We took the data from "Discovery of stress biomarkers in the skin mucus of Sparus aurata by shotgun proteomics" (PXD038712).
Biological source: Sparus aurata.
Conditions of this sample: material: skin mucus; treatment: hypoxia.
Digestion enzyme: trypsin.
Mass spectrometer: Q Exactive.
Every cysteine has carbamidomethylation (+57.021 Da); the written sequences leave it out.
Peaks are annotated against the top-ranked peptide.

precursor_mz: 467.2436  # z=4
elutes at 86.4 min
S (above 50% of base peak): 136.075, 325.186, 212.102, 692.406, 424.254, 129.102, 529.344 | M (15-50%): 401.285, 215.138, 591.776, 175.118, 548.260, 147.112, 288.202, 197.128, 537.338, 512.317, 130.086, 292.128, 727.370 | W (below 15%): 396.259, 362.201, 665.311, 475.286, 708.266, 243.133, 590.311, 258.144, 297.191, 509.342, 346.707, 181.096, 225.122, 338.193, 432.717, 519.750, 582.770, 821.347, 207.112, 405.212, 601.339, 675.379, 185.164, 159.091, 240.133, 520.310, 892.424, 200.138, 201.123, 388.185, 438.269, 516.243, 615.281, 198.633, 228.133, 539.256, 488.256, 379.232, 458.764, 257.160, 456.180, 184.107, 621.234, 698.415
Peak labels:
y1-18: 129.102
y1-17: 130.086
y1: 147.112
a2: 184.107
int(NI-28): 200.138
int(LS): 201.123
b2: 212.102
int(NI): 228.133
y2-18: 257.160
y2-17: 258.144
int(FSG): 292.128
a3: 297.191
b3: 325.186
y3: 362.201
a4: 396.259
int(LFSG): 405.212
b4: 424.254
y7^2: 432.717
y4: 475.286
a5: 509.342
y9^2: 519.750
b5-17: 520.310
b5: 537.338
y10-18^2: 539.256
y10^2: 548.260
y11-18^2: 582.770
y5: 590.311
y11^2: 591.776
y12^2: 665.311
y6: 727.370
Suggested sequence: PNIVLFSGSSHHDLSQK
Posterior probability: 0.99
Mods: none | Molecular formula: C82H128N24O26 | Mass error: +1.1 ppm | Cleavages seen: 13 of 16 | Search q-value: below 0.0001 | Measured neutral mass: 1864.945 Da | Stretches of unproven order: P1-N2, S15-Q16